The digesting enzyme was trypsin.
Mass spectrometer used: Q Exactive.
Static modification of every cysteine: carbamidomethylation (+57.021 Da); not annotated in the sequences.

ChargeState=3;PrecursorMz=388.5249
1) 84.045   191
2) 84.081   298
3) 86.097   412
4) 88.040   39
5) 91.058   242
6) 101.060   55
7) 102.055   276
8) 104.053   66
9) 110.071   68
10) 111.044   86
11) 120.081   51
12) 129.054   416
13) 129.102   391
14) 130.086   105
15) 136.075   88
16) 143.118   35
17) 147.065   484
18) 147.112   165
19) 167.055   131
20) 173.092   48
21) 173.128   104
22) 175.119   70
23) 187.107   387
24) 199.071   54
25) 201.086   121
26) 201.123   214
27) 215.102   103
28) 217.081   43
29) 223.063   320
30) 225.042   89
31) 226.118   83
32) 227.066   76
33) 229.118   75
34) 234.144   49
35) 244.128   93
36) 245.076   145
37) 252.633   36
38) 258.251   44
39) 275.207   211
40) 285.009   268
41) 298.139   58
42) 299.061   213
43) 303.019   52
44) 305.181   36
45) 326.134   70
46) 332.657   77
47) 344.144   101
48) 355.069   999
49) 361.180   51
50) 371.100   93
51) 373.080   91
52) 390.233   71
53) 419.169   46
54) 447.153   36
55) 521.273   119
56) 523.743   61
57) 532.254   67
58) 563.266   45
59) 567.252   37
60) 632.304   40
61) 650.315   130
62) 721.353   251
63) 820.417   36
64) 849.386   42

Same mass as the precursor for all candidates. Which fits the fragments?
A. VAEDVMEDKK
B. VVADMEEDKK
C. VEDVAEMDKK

C: VEDVAEMDKK. Number of matched b and y ions: 4 for A, 3 for B and 10 for C.

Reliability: 0.99
Ion assignments:
y1-H2O 129.102
y3-NH3^2 187.107
immonium K-NH3 84.081
immonium E 102.055
y6 721.353
a2 201.123
y2 275.207
immonium E-H2O 84.045
y1 147.112
y5 650.315
y4 521.273
y1-NH3 130.086
b3 344.144
b2 229.118
y3 390.233
b3-H2O 326.134
immonium M 104.053
y9-H2O^2 523.743
y6^2 361.180
y5-H2O 632.304
immonium D 88.040
y7 820.417
int AEMD 447.153